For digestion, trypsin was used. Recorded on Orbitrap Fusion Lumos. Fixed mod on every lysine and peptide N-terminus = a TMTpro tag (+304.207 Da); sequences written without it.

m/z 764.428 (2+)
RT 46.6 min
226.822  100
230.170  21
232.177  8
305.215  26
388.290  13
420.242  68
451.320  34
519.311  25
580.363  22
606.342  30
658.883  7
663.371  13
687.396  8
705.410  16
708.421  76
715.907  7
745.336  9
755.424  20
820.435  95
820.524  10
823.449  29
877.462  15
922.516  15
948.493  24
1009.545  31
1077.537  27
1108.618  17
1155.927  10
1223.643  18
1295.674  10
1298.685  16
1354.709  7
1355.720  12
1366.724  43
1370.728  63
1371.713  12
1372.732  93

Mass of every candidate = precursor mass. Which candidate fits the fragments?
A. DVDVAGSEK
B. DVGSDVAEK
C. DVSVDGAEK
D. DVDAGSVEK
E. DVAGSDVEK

Option C. For the b and y ions, the match counts are 8 for A, 10 for B, 15 for C, 8 for D and 8 for E.

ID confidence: secure, 99%
Identified fragments:
| m/z | ion |
|---|---|
| 305.215 | whole tag |
| 420.242 | b1 |
| 451.320 | y1 |
| 519.311 | b2 |
| 580.363 | y2 |
| 606.342 | b3 |
| 687.396 | b4-18 |
| 705.410 | b4 |
| 708.421 | y4 |
| 755.424 | prec-18^2 |
| 820.435 | b5 |
| 823.449 | y5 |
| 877.462 | b6 |
| 922.516 | y6 |
| 948.493 | b7 |
| 1009.545 | y7 |
| 1077.537 | b8 |
| 1108.618 | y8 |